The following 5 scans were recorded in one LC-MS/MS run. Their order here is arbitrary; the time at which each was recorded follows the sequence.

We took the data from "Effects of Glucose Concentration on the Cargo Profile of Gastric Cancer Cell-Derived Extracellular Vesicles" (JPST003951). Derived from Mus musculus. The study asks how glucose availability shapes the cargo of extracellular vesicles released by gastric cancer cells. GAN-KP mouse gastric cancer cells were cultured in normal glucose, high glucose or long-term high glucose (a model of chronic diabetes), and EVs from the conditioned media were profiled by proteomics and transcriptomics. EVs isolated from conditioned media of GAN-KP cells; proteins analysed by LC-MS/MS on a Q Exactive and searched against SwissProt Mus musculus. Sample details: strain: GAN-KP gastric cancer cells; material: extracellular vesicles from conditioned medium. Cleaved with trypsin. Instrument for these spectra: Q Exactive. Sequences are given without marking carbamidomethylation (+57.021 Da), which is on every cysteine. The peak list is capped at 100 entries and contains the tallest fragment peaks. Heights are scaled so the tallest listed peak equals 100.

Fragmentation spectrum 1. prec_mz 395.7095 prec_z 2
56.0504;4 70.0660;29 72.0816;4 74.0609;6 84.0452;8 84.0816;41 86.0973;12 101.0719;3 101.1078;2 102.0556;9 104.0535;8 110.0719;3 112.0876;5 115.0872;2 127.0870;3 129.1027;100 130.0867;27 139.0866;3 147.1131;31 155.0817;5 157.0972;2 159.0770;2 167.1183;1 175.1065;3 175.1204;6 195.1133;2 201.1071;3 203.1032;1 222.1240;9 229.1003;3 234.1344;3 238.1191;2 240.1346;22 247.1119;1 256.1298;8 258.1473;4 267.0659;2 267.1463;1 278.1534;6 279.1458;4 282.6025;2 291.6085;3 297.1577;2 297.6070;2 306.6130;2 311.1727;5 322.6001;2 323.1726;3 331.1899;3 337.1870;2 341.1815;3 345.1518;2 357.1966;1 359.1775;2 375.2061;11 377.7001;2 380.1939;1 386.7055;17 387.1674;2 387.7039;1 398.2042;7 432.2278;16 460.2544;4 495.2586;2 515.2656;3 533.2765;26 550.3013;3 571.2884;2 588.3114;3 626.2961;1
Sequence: EKTGPMK
Confidence: near certain
Runners-up: nothing close
Matched peaks: 70.0660: imm. P, 74.0609: imm. T, 84.0452: imm. E-H2O, 84.0816: imm. K-NH3, 101.1078: imm. K, 102.0556: a1, 104.0535: imm. M, 127.0870: GP-CO internal, 129.1027: y1-H2O, 130.0867: y1-NH3, 147.1131: y1, 155.0817: GP internal, 159.0770: TG internal, 201.1071: PM-CO internal, 229.1003: PM internal, 238.1191: TGP-H2O internal, 240.1346: b2-H2O, 256.1298: TGP internal, 258.1473: b2, 278.1534: y2, 331.1899: y6++, 341.1815: b3-H2O, 357.1966: y3-H2O, 375.2061: y3, 386.7055: parent-H2O++, 387.1674: TGPM internal, 398.2042: b4-H2O, 432.2278: y4, 495.2586: b5-H2O, 515.2656: y5-H2O, 533.2765: y5, 626.2961: b6-H2O
RT: 5.2 min

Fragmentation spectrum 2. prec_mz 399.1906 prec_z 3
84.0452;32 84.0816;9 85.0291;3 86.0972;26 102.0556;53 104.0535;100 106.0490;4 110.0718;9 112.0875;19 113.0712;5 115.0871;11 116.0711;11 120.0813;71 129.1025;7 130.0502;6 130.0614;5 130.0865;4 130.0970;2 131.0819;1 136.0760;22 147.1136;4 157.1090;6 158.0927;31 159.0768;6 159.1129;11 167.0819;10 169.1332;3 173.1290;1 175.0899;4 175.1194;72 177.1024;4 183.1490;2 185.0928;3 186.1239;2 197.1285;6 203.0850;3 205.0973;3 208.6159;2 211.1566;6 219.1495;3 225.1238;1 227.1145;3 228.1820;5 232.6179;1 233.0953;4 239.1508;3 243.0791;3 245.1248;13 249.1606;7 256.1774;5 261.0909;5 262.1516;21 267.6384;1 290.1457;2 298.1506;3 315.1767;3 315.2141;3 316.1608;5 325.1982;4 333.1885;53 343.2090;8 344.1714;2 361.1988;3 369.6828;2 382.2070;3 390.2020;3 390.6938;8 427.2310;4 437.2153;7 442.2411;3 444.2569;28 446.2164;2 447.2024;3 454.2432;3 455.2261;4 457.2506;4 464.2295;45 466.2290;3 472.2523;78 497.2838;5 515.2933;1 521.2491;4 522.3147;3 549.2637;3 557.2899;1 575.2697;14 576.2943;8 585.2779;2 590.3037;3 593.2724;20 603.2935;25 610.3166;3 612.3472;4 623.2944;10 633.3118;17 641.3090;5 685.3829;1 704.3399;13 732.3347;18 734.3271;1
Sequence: RVSEMEMASR
Confidence: near certain
Runners-up: nothing close
Matched peaks: 84.0452: imm. E-H2O, 102.0556: imm. E, 104.0535: imm. M, 112.0875: imm. R-NH3, 131.0819: AS-CO internal, 157.1090: y1-H2O, 158.0927: y1-NH3, 159.0768: AS internal, 175.0899: MA-CO internal, 175.1194: y1, 203.0850: MA internal, 228.1820: a2, 232.6179: y4++, 233.0953: EM-CO internal, 239.1508: b2-NH3, 243.0791: EM-H2O internal, 245.1248: y2-NH3, 256.1774: b2, 261.0909: EM internal, 262.1516: y2, 315.1767: y3-H2O, 315.2141: a3, 316.1608: y3-NH3, 325.1982: b3-H2O, 333.1885: y3, 343.2090: b3, 444.2569: a4, 446.2164: y4-H2O, 447.2024: y4-NH3, 454.2432: b4-H2O, 455.2261: b4-NH3, 464.2295: y4, 472.2523: b4, 585.2779: b5-H2O, 593.2724: y5, 603.2935: b5, 704.3399: a6, 732.3347: b6
RT: 9.6 min

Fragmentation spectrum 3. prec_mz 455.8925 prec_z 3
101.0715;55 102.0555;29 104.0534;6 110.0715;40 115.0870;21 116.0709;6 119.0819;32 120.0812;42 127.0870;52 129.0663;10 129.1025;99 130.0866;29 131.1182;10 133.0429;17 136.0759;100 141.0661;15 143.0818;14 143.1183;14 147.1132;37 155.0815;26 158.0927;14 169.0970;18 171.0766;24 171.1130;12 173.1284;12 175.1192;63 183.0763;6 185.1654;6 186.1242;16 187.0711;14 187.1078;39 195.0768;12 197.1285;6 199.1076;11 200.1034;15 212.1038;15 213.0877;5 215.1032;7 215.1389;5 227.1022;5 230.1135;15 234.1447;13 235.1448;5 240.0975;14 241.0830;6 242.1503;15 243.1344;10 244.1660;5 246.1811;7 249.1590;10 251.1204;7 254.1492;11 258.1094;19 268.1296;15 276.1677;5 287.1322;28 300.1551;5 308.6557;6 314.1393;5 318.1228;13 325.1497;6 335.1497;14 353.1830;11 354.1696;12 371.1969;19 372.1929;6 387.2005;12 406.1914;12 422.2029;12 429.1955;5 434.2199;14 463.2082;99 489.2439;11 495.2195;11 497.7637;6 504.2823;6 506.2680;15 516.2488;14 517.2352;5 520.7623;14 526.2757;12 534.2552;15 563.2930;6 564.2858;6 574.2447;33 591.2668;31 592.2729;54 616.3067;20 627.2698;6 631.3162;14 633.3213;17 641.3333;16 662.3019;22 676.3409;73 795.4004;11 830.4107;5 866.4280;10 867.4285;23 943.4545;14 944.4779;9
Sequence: QELYVAAQGACR
Confidence: near certain
Runners-up: nothing close
Matched peaks: 101.0715: a1, 102.0555: imm. E, 133.0429: imm. C(cam), 136.0759: imm. Y, 158.0927: y1-NH3, 175.1192: y1, 230.1135: a2, 240.0975: b2-H2O, 241.0830: b2-NH3, 242.1503: VAA internal, 258.1094: b2, 318.1228: y2-NH3, 335.1497: y2, 353.1830: b3-H2O, 354.1696: b3-NH3, 371.1969: b3, 406.1914: y3, 463.2082: y4, 516.2488: b4-H2O, 517.2352: b4-NH3, 534.2552: b4, 574.2447: y5-NH3, 591.2668: y5, 616.3067: b5-NH3, 633.3213: b5, 662.3019: y6, 943.4545: b9-NH3
RT: 19.0 min

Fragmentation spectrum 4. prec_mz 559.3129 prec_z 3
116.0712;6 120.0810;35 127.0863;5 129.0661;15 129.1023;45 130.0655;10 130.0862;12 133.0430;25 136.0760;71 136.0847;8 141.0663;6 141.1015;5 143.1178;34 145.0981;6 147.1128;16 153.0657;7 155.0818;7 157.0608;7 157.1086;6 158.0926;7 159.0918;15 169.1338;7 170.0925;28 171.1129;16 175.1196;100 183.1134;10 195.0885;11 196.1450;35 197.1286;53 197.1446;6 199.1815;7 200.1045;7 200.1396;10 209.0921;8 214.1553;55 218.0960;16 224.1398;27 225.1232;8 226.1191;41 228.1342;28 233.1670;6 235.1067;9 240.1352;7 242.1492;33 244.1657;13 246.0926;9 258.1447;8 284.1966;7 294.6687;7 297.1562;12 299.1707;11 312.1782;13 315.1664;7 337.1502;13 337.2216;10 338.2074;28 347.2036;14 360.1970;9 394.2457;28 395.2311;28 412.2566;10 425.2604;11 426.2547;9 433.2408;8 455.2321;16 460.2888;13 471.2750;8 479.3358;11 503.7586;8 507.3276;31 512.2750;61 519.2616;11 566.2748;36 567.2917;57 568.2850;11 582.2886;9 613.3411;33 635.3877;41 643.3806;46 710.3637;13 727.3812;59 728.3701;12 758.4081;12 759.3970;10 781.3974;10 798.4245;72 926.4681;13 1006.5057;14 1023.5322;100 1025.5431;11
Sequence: QLLGIQPQANTSLHR
Confidence: near certain
Runners-up: nothing close
Matched peaks: 143.1178: LG-CO internal, 157.1086: y1-H2O, 158.0926: y1-NH3, 171.1129: LG internal, 175.1196: y1, 200.1045: QA internal, 214.1553: a2, 224.1398: b2-H2O, 225.1232: b2-NH3, 226.1191: QP internal, 242.1492: b2, 284.1966: LLG internal, 297.1562: PQA internal, 299.1707: GIQ internal, 312.1782: y2, 337.2216: b3-H2O, 338.2074: b3-NH3, 394.2457: b4-H2O, 395.2311: b4-NH3, 412.2566: b4, 425.2604: y3, 455.2321: y8-NH3++, 503.7586: y9-NH3++, 507.3276: b5-H2O, 512.2750: y9++, 567.2917: y10-H2O++, 613.3411: y5, 635.3877: b6-H2O, 710.3637: y6-NH3, 727.3812: y6, 781.3974: y7-NH3, 798.4245: y7, 926.4681: y8, 1006.5057: y9-NH3, 1023.5322: y9
RT: 29.4 min

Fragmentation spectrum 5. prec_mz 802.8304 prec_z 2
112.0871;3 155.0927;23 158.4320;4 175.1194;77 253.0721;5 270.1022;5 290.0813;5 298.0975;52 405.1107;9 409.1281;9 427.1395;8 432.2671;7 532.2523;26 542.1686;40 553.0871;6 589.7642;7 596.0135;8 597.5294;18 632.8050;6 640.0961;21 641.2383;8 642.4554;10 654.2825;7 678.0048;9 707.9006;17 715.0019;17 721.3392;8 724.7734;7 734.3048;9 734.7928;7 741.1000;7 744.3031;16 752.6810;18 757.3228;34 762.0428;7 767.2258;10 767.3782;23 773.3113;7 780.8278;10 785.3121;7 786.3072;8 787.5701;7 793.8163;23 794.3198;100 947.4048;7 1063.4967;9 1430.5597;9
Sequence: HCEDVNECETRR
Confidence: near certain
Runners-up: nothing close
Matched peaks: 112.0871: imm. R-NH3, 175.1194: y1, 270.1022: a2, 290.0813: CE internal, 298.0975: b2, 405.1107: CED internal, 409.1281: b3-H2O, 427.1395: b3, 432.2671: y3, 532.2523: y8++, 542.1686: b4, 589.7642: y9++, 641.2383: b5, 654.2825: y10++, 721.3392: y5, 734.3048: y11++, 793.8163: parent-H2O++, 794.3198: parent-NH3++, 947.4048: y7-NH3, 1063.4967: y8, 1430.5597: b11
RT: 5.2 min